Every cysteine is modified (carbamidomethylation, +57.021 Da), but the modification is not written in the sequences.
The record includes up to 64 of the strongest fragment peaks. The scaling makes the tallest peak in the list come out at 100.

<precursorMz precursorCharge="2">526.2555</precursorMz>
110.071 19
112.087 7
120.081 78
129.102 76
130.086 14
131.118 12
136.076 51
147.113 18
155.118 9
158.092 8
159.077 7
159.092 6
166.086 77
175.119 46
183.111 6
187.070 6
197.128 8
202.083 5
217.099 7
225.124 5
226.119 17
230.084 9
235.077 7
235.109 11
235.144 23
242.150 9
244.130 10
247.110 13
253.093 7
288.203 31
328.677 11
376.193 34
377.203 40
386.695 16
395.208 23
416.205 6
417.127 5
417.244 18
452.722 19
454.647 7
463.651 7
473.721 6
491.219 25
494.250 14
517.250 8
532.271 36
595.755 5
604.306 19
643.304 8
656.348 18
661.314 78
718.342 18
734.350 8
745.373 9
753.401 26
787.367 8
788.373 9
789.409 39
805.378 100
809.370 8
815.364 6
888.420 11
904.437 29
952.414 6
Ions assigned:
ion	m/z
y1 +R	175.119
y2 +I	288.203
y3 +E	417.244
y4 +D	532.271
y5 +E	661.314
y6 +K	789.409
y6^2+	395.208
y7 +D	904.437
y7^2+	452.722
y1-NH3	158.092
y5-H2O	643.304
y6-NH3^2+	386.695
a2	235.109
prec-H2O^2+	517.250
immonium R-NH3	112.087
immonium F	120.081
Possible peptides:
  FDKEDEIR: high
Molecular formula: C45H70N12O17 | Precursor error: -1.7 ppm | Matched intensity: 35% | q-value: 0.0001 | Species: Mus musculus | Stretches of unproven order: none
Probable second peptide in the scan: VM[Oxidation]SNLDSNR [z=2] - b2 247.110, y3 376.193, y4 491.219, y5 604.306, y6 718.342, y7 805.378, y8 952.414

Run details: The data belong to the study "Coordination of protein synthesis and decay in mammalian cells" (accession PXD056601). The sample was sourced from Mus musculus. Peptides were generated by digestion with trypsin. Acquisition details: instrument Orbitrap Exploris 480, fragmentation HCD.